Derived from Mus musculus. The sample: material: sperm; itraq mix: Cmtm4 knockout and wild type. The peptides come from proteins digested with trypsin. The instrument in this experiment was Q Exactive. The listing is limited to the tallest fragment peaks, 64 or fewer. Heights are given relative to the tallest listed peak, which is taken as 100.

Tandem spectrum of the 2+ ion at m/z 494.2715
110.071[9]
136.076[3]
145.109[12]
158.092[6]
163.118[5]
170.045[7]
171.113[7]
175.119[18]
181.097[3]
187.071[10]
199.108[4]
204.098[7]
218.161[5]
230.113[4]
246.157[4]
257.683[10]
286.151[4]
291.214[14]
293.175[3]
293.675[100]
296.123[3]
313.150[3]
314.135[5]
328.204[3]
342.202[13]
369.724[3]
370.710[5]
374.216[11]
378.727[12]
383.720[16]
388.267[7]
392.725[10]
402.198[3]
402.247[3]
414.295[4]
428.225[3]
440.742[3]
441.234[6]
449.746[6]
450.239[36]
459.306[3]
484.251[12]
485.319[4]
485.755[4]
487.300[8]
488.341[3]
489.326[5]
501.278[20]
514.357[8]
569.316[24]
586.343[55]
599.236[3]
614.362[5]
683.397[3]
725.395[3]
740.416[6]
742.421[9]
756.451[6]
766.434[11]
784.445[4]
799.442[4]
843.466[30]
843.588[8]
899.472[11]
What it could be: {"[+144.1021]-LRGDPTNA": 0.95}
Mods: an iTRAQ 4-plex tag on the N-terminus
Molecular formula: C38[13C]3H70N13[15N]O14
Backbone bonds with an ion: 5 of 7
From protein: Hexokinase-1 (Hk1, P17710)
Measured neutral mass: 986.528 Da
Stretches of unproven order: L1-R2, G3-D4
Peak identities: 145.109 is intact tag, 171.113 is internal PT-CO, 181.097 is internal PT-H2O, 187.071 is y2-NH3, 199.108 is internal PT, 204.098 is y2, 293.675 is b4++, 296.123 is internal DPT-H2O, 313.150 is internal PTN, 314.135 is internal DPT, 342.202 is b5++, 383.720 is b6-H2O++, 392.725 is b6++, 402.198 is y4, 414.295 is b2, 440.742 is b7-H2O++, 441.234 is b7-NH3++, 449.746 is b7++, 485.755 is prec-NH3++, 569.316 is b4-NH3, 586.343 is b4, 683.397 is b5, 756.451 is a6, 766.434 is b6-H2O, 784.445 is b6